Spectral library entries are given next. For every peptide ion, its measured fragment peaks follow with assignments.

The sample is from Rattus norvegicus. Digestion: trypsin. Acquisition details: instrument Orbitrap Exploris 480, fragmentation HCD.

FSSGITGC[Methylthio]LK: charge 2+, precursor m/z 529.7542
110.071=18 120.081=100 [imm F] 129.102=24 [y1-H2O] 130.086=10 [y1-NH3] 136.076=28 141.103=6 147.113=20 [y1] 155.081=6 159.092=5 169.098=6
171.077=6 175.118=16 185.093=6 185.165=19 187.090=12 197.129=9 199.181=12 201.123=15 207.113=25 [a2] 213.160=8
215.139=14 219.080=7 227.174=11 233.165=6 235.092=68 243.135=7 254.149=12 258.145=7 [internal SGI] 263.086=9 272.173=19
275.172=6 325.223=6 335.208=11 353.217=6 374.722=12 423.247=55 424.171=8 436.233=10 448.251=5 460.241=6
466.219=7 [y4] 473.237=7 537.254=7 551.258=15 567.262=15 [y5] 604.333=6 666.303=6 707.343=27 718.385=8 737.370=8 [y7]
748.440=16 762.378=6 790.402=7 795.335=27 797.358=8 817.399=6 824.400=26 [y8] 831.477=9 832.455=6 833.447=5
845.487=20 910.449=7 911.429=21 [y9] 963.484=5
Confidence in the match: 0.99

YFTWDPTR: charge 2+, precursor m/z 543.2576
120.081=15 [imm F] 130.065=2 131.117=2 136.076=100 [imm Y] 159.091=2 [imm W] 172.108=2 175.118=12 [y1] 187.089=2 200.104=3 242.151=4
249.128=2 249.160=46 249.193=2 254.150=2 260.140=2 [internal TW-CO] 277.154=12 283.104=2 283.144=33 [a2] 288.136=2 [internal TW] 299.172=2
305.161=5 311.138=10 [b2] 313.184=2 322.189=3 329.194=2 336.119=3 339.168=2 356.191=2 [y3-NH3] 373.219=32 [y3] 395.705=16
405.214=8 406.227=2 412.184=3 [b3] 446.275=2 452.721=3 [y7-H2O^2] 453.226=6 476.254=4 488.249=11 [y4] 503.297=2 504.296=3
510.249=32 512.249=2 533.306=5 534.250=2 [parent-H2O^2] 571.749=7 609.319=24 616.384=3 617.385=4 632.378=4 674.326=15 [y5]
680.353=45 701.422=2 713.323=3 735.335=2 748.427=3 749.418=5 775.372=39 [y6] 785.353=3 790.410=5 791.387=12
808.412=57 904.440=2 [y7-H2O] 921.508=4 922.451=8 [y7]
Confidence in the match: 0.99

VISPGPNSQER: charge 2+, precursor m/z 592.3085
110.071=2 127.086=2 [internal PG-CO] 129.102=3 147.113=1 155.081=6 [internal PG] 157.097=8 [internal SP-CO] 173.092=1 175.119=5 [y1] 185.092=6 [internal SP] 185.165=42 [a2]
201.086=1 201.123=5 [internal IS] 213.160=31 [b2] 224.103=2 [internal SPG-H2O] 242.114=3 [internal SPG] 282.180=1 [b3-H2O] 300.191=12 [b3] 357.164=1 [y6-NH3^2] 365.677=16 [y6^2] 385.185=2 [y7-H2O^2]
385.676=2 [y7-NH3^2] 394.188=12 [y7^2] 432.218=2 [y3] 433.709=2 [y8-H2O^2] 434.199=2 [y8-NH3^2] 442.714=100 [y8^2] 468.714=2 477.226=7 [y9-H2O^2] 477.721=3 [y9-NH3^2] 486.230=51 [y9^2]
519.249=5 [y4] 544.287=1 560.300=2 574.285=2 582.791=1 583.293=3 633.289=4 [y5] 654.335=2 730.347=17 [y6] 741.433=2
787.368=29 [y7] 867.394=1 [y8-NH3] 884.421=53 [y8] 885.637=1 953.442=2 [y9-H2O] 954.432=2 [y9-NH3] 971.454=52 [y9] 983.459=1 995.519=1 1084.538=1 [y10]
Confidence in the match: 0.99